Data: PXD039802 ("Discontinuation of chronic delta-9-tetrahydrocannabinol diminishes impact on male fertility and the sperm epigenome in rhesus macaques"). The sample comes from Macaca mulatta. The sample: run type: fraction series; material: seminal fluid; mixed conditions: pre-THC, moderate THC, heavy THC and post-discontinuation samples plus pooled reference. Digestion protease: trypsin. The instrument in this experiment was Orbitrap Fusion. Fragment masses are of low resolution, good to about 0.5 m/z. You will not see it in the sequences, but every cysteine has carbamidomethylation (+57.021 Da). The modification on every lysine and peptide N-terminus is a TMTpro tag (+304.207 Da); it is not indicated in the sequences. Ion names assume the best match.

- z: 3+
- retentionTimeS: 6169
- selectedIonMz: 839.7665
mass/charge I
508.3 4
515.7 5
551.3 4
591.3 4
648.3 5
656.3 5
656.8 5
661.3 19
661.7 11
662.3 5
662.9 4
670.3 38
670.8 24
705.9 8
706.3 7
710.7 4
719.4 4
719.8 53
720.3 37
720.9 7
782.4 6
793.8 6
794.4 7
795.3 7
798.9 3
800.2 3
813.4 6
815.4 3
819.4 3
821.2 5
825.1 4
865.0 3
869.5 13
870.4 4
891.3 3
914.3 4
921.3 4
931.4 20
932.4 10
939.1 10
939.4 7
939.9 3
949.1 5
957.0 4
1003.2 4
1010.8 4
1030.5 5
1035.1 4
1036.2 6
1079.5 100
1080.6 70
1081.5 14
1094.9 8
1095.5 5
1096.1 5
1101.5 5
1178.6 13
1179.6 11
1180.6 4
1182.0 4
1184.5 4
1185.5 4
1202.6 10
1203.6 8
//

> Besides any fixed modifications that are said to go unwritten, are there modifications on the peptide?
No, none.

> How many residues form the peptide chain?
The peptide has 19 residues.

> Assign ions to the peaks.
y5+ (591.3); y7+ +MF (869.5); y9+ +PL (1079.5); y10+ +V (1178.6); b5+ (931.4); b6+ +V (1030.5); b7+ +A (1101.5); b8+ +T (1202.6); b9++ +H (670.3); b10++ +V (719.8); b16++ (1094.9); b9-H2O++ (661.3); y7+ isotope (870.4); b5+ isotope (932.4); y9+ isotope (1080.6); y10+ isotope (1179.6); b8+ isotope (1203.6)

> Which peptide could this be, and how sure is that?
YSNFDVATHVPLMFYVPGR, 99%

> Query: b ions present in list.
b5, b6, b7, b8, b9, b10 and b16.